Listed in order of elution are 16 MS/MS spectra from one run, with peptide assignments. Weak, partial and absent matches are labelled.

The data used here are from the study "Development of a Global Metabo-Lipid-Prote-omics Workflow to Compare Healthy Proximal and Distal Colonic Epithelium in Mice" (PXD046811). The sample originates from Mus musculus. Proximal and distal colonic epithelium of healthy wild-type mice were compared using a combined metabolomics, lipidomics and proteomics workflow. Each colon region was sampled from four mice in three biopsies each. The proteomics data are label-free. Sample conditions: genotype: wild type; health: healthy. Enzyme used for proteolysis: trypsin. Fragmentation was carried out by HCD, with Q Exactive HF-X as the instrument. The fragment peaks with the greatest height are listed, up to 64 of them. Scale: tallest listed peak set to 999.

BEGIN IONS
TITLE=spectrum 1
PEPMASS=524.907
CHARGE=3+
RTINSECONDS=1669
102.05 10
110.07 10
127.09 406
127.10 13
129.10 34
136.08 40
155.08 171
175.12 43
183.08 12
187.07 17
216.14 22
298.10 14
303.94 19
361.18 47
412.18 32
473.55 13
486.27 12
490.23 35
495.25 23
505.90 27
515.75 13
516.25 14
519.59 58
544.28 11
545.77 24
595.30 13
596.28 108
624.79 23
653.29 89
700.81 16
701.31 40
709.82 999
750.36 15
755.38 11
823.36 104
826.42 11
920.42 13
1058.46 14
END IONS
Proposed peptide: GPP(ox)GPRGDP(ox)GYEGER
Probability correct: 0.70
Neutral mass: 1571.699 Da
Explained peaks:
- y13 2+, 709.82
- a2, 127.09
- b2, 155.08
- internal-P(ox)GPRGD, 596.28
- y7, 823.36
- y5, 653.29
- y3, 361.18
- y1, 175.12
- immonium Y, 136.08
- y13-NH3 2+, 701.31
- y4, 490.23
- y7 2+, 412.18
- y14 3+, 505.90
- y11 2+, 624.79
- internal-EG, 187.07
- y13-H2O 2+, 700.81
- b8, 750.36
- b10, 920.42
- y13 3+, 473.55
- immonium E, 102.05

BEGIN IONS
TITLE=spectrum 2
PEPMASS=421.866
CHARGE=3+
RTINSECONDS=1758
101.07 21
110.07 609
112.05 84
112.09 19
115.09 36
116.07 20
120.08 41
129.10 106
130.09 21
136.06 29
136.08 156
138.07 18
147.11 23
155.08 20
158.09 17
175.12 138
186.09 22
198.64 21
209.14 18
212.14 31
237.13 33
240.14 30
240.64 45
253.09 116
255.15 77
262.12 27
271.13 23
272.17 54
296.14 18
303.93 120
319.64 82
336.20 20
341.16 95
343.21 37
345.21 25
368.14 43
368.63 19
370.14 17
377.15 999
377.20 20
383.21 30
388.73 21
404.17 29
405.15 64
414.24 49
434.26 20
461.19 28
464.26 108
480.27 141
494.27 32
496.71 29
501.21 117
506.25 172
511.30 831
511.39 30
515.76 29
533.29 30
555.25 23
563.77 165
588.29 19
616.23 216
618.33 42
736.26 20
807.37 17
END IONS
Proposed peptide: HDNRDDPAAPR
Probability correct: 0.99
Theoretical neutral mass: 1262.5752 Da | Neutral mass: 1262.576 Da | Specificity: one end was not made by the enzyme
Explained peaks:
- b6 2+, 377.15
- y5, 511.30
- immonium H, 110.07
- y9 2+, 506.25
- y10 2+, 563.77
- y1, 175.12
- internal-DNRD, 501.21
- b2, 253.09
- b5 2+, 319.64
- y2-NH3, 255.15
- y2, 272.17
- y4, 414.24
- b6-H2O 2+, 368.14
- y3, 343.21
- y5-NH3, 494.27
- internal-PAA, 240.14
- b9 2+, 496.71
- b8 2+, 461.19
- b4 2+, 262.12
- y10-NH3 2+, 555.25
- b6-NH3, 736.26
- immonium R-NH3, 112.09
- b6-NH3 2+, 368.63
- y1-NH3, 158.09

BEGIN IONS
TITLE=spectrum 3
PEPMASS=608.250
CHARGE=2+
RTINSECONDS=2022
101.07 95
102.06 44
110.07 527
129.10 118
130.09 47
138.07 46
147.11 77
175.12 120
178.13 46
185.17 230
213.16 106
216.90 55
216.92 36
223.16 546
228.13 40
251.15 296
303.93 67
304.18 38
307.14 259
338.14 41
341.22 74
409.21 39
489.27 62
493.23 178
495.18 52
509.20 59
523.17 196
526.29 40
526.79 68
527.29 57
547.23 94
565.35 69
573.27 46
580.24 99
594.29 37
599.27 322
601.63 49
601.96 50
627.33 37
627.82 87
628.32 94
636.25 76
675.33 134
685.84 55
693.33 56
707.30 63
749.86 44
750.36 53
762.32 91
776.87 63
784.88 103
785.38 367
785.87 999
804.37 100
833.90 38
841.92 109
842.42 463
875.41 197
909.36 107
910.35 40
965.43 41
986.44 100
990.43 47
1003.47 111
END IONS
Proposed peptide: C(pyrocam)GGAGHIASDC(cam)K
Probability correct: 0.35
Neutral mass: 1214.485 Da
Explained peaks:
- immonium H, 110.07
- y2, 307.14
- b6, 523.17
- y1-H2O, 129.10
- b10, 909.36
- y5, 580.24
- y1, 147.11
- b7, 636.25
- b8, 707.30
- y4, 509.20
- y6, 693.33
- a6, 495.18
- y1-NH3, 130.09

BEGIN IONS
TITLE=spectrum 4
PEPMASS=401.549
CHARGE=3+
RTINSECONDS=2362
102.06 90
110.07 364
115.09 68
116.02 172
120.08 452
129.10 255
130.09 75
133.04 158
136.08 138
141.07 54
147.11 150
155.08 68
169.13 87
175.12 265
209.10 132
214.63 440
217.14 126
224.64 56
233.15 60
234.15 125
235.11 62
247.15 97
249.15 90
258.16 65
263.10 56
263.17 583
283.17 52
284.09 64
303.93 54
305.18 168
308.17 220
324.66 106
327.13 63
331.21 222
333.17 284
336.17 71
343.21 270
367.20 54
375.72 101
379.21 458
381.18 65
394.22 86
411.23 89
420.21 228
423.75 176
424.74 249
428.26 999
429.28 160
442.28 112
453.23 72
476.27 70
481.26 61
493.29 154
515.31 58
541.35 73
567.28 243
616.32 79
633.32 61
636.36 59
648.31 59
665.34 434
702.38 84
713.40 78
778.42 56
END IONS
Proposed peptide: S(-h2o)TGEPLGHVPAR
Probability correct: 0.15
Runners-up: ST(-h2o)GEPLGHVPAR, 0.15; STGE(-h2o)PLGHVPAR, 0.10
Positional isomers that this scan does not fully resolve.
Neutral mass: 1201.625 Da
Explained peaks, assuming the first:
- immonium H, 110.07
- y3, 343.21
- y1, 175.12
- b6, 567.28
- y8 2+, 423.75
- y4, 442.28
- immonium E, 102.06
- y6, 636.36

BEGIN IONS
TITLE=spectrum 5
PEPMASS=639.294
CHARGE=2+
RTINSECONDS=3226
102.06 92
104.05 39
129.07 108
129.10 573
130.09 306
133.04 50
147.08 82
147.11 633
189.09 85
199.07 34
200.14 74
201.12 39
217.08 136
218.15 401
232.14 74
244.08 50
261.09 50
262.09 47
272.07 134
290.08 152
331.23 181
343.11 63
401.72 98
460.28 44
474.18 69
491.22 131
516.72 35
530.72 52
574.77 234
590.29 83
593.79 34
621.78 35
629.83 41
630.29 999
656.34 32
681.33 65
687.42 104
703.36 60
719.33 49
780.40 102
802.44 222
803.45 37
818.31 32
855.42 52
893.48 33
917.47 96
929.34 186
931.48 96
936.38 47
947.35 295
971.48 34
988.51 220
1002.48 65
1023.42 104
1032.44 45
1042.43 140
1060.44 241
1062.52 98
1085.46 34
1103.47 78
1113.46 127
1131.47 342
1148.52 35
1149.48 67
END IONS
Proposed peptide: EC(cam)ADDRAELAK
Probability correct: 0.99
Theoretical neutral mass: 1276.5718 Da | Neutral mass: 1276.573 Da | Specificity: one end was not made by the enzyme
Explained peaks:
- precursor-H2O 2+, 630.29
- y1, 147.11
- y1-H2O, 129.10
- y2, 218.15
- b10, 1131.47
- y1-NH3, 130.09
- b8, 947.35
- b9, 1060.44
- y10 2+, 574.77
- y7, 802.44
- y9, 988.51
- b8-H2O, 929.34
- y3, 331.23
- b2, 290.08
- b9-H2O, 1042.43
- b2-H2O, 272.07
- b10-H2O, 1113.46
- y6, 687.42
- y7 2+, 401.72
- y8, 917.47
- a1, 102.06
- a10, 1103.47
- y2-H2O, 200.14
- b8 2+, 474.18
- b3-H2O, 343.11
- b9 2+, 530.72
- immonium C(cam), 133.04
- a2, 262.09
- a9, 1032.44
- y4, 460.28
- y2-NH3, 201.12
- y9-NH3, 971.48
- b7, 818.31

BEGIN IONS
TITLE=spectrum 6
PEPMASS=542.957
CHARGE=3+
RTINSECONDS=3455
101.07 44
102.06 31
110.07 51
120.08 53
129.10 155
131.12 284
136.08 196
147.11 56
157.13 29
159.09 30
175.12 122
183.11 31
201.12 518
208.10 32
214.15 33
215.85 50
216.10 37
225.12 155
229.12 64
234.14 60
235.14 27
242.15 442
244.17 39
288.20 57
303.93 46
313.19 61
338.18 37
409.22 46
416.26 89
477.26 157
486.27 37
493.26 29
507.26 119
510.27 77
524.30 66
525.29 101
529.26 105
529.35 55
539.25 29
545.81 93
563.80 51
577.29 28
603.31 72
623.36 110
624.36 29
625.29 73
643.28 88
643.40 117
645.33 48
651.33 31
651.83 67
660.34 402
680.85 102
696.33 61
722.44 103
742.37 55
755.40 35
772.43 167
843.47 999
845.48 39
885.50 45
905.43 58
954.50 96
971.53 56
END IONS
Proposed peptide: RNPGVVVYVNPRPC(cam)
Probability correct: 0.55
Neutral mass: 1625.849 Da
Explained peaks:
- immonium Y, 136.08
- b6, 623.36
- y4, 529.26
- b7, 722.44
- b5, 524.30
- y7, 905.43
- y6, 742.37
- b8, 885.50

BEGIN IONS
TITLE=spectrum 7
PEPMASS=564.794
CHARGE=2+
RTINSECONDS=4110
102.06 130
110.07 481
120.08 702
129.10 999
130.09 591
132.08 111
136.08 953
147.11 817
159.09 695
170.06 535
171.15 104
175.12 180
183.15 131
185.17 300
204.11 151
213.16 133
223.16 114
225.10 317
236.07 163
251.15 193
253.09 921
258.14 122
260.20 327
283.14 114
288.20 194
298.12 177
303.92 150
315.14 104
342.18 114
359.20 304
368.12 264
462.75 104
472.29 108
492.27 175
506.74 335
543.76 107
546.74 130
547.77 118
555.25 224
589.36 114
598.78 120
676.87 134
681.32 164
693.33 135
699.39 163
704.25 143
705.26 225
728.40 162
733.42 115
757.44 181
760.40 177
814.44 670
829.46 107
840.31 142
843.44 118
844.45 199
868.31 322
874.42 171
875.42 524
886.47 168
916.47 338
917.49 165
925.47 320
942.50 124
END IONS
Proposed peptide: WQN(deam)NLLPSR
Probability correct: 0.60
Runners-up: WQNN(deam)LLPSR, 0.35
Positional isomers that this scan does not fully resolve.
Neutral mass: 1127.573 Da
Explained peaks, assuming the first:
- immonium W, 159.09
- y7, 814.44
- y8-NH3, 925.47
- y3, 359.20
- y1, 175.12
- b2-NH3, 298.12
- y8, 942.50
- y3-NH3, 342.18
- y4, 472.29
- y8-H2O 2+, 462.75
- b2, 315.14

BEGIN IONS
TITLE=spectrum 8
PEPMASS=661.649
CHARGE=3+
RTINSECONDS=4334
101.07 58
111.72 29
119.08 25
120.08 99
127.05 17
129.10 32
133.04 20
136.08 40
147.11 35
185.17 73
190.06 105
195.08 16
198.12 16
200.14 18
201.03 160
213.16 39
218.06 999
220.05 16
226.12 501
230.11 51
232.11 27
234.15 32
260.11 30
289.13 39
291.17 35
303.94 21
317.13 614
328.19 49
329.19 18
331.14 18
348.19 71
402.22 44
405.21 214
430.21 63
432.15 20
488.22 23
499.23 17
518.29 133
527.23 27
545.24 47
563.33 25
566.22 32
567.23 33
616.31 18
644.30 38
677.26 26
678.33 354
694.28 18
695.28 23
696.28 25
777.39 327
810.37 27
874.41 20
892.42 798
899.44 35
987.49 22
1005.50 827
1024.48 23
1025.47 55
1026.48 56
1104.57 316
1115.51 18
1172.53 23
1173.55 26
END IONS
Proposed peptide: TQVFYDISEPQNHEFK as its M+1 isotope
Probability correct: 0.30
Neutral mass: 1981.925 Da (M+1 peak)
Explained peaks:
- y3-H2O, 405.21
- immonium F, 120.08
- immonium Q, 101.07
- b2, 230.11
- immonium Y, 136.08
- y7, 899.44
- y1, 147.11
- y1-H2O, 129.10
- y9, 1115.51
- b3, 329.19

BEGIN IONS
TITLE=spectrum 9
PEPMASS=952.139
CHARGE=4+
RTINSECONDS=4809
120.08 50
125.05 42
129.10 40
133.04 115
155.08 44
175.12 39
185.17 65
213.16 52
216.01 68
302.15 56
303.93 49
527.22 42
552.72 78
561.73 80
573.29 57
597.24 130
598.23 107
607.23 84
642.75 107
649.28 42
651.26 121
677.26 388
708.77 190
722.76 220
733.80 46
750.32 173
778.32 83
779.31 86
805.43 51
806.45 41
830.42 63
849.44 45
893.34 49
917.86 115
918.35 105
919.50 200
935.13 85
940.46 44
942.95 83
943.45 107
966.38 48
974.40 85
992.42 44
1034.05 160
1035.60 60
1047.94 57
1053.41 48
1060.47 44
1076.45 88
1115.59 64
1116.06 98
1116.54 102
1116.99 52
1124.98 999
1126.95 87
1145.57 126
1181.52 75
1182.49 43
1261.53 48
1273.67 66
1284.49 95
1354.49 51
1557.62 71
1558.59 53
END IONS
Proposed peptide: C(pyrocam)IHHGGSSFSC(cam)AC(cam)LPGFIGTGHQC(cam)SDVDEC(cam)AENR
Probability correct: 0.35
Neutral mass: 3804.527 Da
Explained peaks:
- y20 2+, 1124.98
- b13 2+, 722.76
- y20 3+, 750.32
- y16 2+, 917.86
- immonium C(cam), 133.04
- b12 2+, 642.75
- b11-H2O 2+, 598.23
- b12, 1284.49
- y19 2+, 1076.45
- b14 2+, 779.31
- y17 2+, 974.40
- b11 2+, 607.23
- y6, 778.32
- y21 2+, 1181.52
- b14, 1557.62
- y18 2+, 1047.94
- internal-PGF, 302.15
- y11, 1354.49
- immonium F, 120.08
- y7, 893.34
- b10, 1053.41
- y22 2+, 1261.53
- b9, 966.38
- internal-PG, 155.08
- y8, 992.42
- y5, 649.28
- b10 2+, 527.22
- y1, 175.12

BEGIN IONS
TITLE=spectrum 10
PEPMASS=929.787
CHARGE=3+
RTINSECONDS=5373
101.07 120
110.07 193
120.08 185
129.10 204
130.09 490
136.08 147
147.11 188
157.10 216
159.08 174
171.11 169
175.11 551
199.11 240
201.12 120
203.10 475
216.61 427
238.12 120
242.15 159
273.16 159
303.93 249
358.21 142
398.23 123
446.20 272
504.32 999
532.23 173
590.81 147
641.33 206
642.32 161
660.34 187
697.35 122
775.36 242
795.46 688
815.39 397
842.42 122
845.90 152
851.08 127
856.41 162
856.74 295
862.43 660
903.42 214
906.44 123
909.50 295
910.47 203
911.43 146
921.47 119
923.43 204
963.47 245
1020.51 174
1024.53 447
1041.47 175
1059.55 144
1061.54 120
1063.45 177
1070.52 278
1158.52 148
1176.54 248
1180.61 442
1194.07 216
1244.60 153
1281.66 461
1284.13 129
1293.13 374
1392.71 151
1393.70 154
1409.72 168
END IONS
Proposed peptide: TTPTGW(kyn)TLDQC(cam)IQTGVDNPGHPFIK
Probability correct: 0.85
Theoretical neutral mass: 2786.3334 Da | Neutral mass: 2786.339 Da
Explained peaks:
- y4, 504.32
- y7, 795.46
- b8, 862.43
- a2, 175.11
- y1-NH3, 130.09
- b2, 203.10
- y12, 1281.66
- y9, 1024.53
- y11, 1180.61
- y23 2+, 1293.13
- y8, 909.50
- y19 2+, 1070.52
- internal-PTGW(kyn), 446.20
- y17 2+, 963.47
- internal-TP, 199.11
- internal-GV, 157.10
- y21 2+, 1194.07
- y12 2+, 641.33
- y1-H2O, 129.10
- immonium H, 110.07
- y1, 147.11
- internal-PTGW(kyn)TL, 660.34
- immonium F, 120.08
- internal-TG, 159.08
- internal-TP-CO, 171.11
- y13, 1409.72
- internal-IQ, 242.15
- y22 2+, 1244.60
- y11 2+, 590.81
- y23-H2O 2+, 1284.13
- y7 2+, 398.23
- immonium Q, 101.07

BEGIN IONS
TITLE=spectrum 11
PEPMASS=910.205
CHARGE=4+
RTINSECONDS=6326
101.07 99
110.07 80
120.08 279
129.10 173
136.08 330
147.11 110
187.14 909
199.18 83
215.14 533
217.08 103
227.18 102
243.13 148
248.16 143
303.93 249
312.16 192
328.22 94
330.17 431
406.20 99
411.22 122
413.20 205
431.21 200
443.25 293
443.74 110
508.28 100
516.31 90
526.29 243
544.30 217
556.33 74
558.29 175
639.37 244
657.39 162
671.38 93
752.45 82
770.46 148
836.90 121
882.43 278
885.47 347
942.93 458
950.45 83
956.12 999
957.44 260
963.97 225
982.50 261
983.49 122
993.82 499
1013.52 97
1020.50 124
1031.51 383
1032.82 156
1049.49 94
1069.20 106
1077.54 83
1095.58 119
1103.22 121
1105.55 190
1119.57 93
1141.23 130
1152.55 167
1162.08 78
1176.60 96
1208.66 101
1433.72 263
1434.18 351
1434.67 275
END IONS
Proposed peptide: TLDTLLLPTAN(deam)IRDVDPDC(cam)AQHYQDVLFYTK as its M+1 isotope
Probability correct: 0.80
Runners-up: TLDTLLLPTANIRDVDPDC(cam)AQHYQDVLFYTK as its M+2 isotope, 0.05
Deamidation and a 13C precursor both add about 1 Da.
Neutral mass: 3636.791 Da (M+1 peak)
Explained peaks, assuming the first:
- a2, 187.14
- b2, 215.14
- y15 2+, 942.93
- b3, 330.17
- b25 2+, 1434.18
- y7, 885.47
- immonium Y, 136.08
- y7 2+, 443.25
- immonium F, 120.08
- b6-H2O, 639.37
- b5-H2O, 526.29
- b5, 544.30
- b4-H2O, 413.20
- b4, 431.21
- b3-H2O, 312.16
- y4, 558.29
- y1-H2O, 129.10
- b7, 770.46
- y2, 248.16
- y3, 411.22
- y28 3+, 1103.22
- y13 2+, 836.90
- y1, 147.11
- internal-DT, 217.08
- internal-LL, 227.18
- immonium Q, 101.07
- y8, 1013.52
- y9, 1176.60
- internal-TLL, 328.22
- y5, 671.38
- a5, 516.31
- internal-LL-CO, 199.18
- b7-H2O, 752.45
- immonium H, 110.07

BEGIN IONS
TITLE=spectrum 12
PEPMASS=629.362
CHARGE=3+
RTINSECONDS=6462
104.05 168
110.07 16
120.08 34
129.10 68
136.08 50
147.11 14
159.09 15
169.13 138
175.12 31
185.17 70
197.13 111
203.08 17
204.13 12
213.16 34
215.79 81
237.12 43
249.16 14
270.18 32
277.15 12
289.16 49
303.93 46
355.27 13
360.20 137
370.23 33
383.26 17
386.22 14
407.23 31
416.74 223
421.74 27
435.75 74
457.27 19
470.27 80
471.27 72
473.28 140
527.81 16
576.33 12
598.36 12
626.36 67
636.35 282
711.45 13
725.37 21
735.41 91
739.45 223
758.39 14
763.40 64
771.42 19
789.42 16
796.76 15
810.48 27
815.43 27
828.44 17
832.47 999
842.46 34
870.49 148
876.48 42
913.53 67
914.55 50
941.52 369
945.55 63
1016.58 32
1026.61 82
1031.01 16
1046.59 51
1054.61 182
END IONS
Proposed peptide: VRVN(deam)GVLMALPVYLAGGR
Probability correct: 0.90
Theoretical neutral mass: 1885.0608 Da | Neutral mass: 1885.064 Da
Explained peaks:
- y8, 832.47
- b9, 941.52
- y6, 636.35
- y8 2+, 416.74
- b7, 739.45
- b10, 1054.61
- immonium M, 104.05
- b8, 870.49
- y5, 473.28
- internal-PV-CO, 169.13
- y4, 360.20
- internal-PV, 197.13
- y7, 735.41
- a10, 1026.61
- b4, 470.27
- b8 2+, 435.75
- b9 2+, 471.27
- internal-VL-CO, 185.17
- b6, 626.36
- a9, 913.53
- y9, 945.55
- immonium Y, 136.08
- y3, 289.16
- b2-NH3 2+, 120.08
- internal-VL, 213.16
- b7 2+, 370.23
- internal-GVL, 270.18
- y10, 1016.58
- y1, 175.12
- internal-MA, 203.08
- b10 2+, 527.81
- internal-YL-CO, 249.16
- a7, 711.45
- b11 2+, 576.33
- internal-YL, 277.15
- a6, 598.36

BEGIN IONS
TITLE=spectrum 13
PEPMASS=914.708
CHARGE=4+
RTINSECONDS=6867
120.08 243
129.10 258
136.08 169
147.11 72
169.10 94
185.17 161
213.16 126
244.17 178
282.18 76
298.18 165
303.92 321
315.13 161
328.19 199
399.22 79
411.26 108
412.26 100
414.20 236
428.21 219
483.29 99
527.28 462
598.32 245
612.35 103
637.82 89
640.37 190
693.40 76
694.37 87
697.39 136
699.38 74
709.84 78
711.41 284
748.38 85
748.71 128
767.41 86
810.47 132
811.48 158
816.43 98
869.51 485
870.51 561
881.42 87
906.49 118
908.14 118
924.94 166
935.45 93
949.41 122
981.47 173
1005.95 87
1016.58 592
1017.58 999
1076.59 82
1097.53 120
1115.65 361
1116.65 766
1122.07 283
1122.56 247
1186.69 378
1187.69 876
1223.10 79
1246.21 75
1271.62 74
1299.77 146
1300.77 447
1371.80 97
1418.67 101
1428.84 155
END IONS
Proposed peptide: AFKPETISSFTSDPALLSFAEYFC(cam)KPTVSMGPK as its M+2 isotope
Probability correct: 0.90
Theoretical neutral mass: 3652.7833 Da | Neutral mass: 3654.803 Da (M+2 peak)
Explained peaks:
- y20 2+, 1122.07
- y1-H2O, 129.10
- immonium F, 120.08
- y2, 244.17
- y17 2+, 981.47
- immonium Y, 136.08
- y16 2+, 924.94
- y20 3+ M+1, 748.71
- y8, 816.43
- y15 2+, 881.42
- y20 3+, 748.38
- y22 2+, 1223.10
- y1, 147.11

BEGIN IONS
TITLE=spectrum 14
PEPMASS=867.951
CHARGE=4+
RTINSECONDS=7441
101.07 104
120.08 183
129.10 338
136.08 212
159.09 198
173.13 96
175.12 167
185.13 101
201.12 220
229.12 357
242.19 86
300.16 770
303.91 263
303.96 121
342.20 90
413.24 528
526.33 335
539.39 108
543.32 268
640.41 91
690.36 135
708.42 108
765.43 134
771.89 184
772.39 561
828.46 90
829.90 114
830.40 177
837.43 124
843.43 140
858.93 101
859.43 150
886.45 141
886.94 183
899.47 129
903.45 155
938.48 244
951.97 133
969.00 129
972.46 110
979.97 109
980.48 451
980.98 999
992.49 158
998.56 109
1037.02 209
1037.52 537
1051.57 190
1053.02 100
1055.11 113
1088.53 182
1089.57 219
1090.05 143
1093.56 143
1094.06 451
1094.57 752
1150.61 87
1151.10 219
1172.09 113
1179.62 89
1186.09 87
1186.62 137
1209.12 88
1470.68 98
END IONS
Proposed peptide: TKLQDLEVANQTLKDEYDALQITFTALEEK as its M+1 isotope
Probability correct: 0.90
Theoretical neutral mass: 3466.7719 Da | Neutral mass: 3467.775 Da (M+1 peak)
Explained peaks:
- b10-H2O, 1094.57
- y1-H2O, 129.10
- y8, 938.48
- immonium Y, 136.08
- y9, 1051.57
- immonium F, 120.08
- b19 2+, 1088.53
- y6, 690.36
- y7, 837.43
- b9, 998.56
- immonium Q, 101.07
- b18 2+, 1053.02
- b7, 828.46
- y10, 1179.62
- b21 2+, 1209.12

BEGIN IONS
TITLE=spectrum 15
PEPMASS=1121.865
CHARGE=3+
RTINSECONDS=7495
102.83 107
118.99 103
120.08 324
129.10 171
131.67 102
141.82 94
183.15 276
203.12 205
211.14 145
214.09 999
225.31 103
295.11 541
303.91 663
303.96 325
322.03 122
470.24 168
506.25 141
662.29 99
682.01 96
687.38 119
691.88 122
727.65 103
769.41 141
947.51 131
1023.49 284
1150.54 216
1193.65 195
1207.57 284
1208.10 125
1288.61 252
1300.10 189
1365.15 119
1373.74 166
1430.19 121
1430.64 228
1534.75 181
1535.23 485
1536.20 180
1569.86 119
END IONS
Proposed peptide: FM(ox)PIMQWLYFDALEC(cam)LPEDKEALTEEK as its M+1 isotope
Probability correct: 0.55
Neutral mass: 3362.573 Da (M+1 peak)
Explained peaks:
- b2, 295.11
- b25-H2O 2+, 1535.23
- immonium F, 120.08
- y25 3+, 1023.49
- y11, 1288.61
- y19 2+, 1150.54
- y21 2+, 1300.10
- y25 2+, 1534.75
- y1-H2O, 129.10
- internal-PIMQ, 470.24
- internal-PIMQWL, 769.41
- y4, 506.25
- y8, 947.51

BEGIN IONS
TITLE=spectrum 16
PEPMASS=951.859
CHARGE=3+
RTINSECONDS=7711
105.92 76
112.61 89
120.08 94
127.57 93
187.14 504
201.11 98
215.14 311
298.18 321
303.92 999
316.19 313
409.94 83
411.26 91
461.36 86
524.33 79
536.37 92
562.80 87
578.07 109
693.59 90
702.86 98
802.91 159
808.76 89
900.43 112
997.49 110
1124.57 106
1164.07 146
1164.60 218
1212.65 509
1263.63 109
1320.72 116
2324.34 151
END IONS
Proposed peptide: TITLPYLESQSLSIQWVYNILDKK as its M+1 isotope
Probability correct: 0.60
Neutral mass: 2852.555 Da (M+1 peak)
Explained peaks:
- y20 2+, 1212.65
- a2, 187.14
- b3-H2O, 298.18
- b3, 316.19
- b2, 215.14
- b4-H2O, 411.26